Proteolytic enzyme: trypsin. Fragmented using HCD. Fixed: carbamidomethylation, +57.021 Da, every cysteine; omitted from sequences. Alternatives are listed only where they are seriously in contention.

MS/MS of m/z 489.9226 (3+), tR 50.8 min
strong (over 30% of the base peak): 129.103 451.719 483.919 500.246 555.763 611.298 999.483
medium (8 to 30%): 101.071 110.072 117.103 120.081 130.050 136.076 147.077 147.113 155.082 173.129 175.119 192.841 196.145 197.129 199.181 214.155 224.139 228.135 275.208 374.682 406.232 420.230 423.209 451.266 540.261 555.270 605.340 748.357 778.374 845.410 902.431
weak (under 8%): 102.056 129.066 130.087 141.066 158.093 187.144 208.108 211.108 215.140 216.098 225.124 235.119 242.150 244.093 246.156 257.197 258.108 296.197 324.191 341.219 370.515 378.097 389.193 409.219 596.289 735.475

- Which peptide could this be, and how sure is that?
  QLVQPGPHAMYAR
Estimated probability: 99%

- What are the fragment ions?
  500.246 (y9++); 555.763 (y10-NH3++); 611.298 (y5); 483.919 (p-H2O+++); 451.719 (y8++); 999.483 (y9); 214.155 (a2); 423.209 (y7++); 101.071 (a1); 540.261 (y4); 224.139 (b2-H2O); 228.135 (int(VQ)); 451.266 (b4-H2O); 374.682 (y6++); 902.431 (y8); 748.357 (y6); 136.076 (imm. Y); 110.072 (imm. H); 175.119 (y1); 605.340 (b6-H2O); 845.410 (y7); 420.230 (b8-H2O++); 155.082 (int(PG)); 324.191 (b3-NH3); 409.219 (y3); 158.093 (y1-NH3); 235.119 (int(PH)); 242.150 (b2); 225.124 (b2-NH3); 341.219 (b3); 389.193 (int(PGPH)); 246.156 (y2)

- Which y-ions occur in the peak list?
  y1, y2, y3, y4, y5, y6, y7, y8 and y9.

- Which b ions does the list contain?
  b2 and b3.

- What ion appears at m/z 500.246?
  You are looking at y9++ at m/z 500.246, which corresponds to the last 9 residues (PGPHAMYAR), charge 2+.

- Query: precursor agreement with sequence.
  m/z (calc) = 489.9224; error = +0.5 ppm.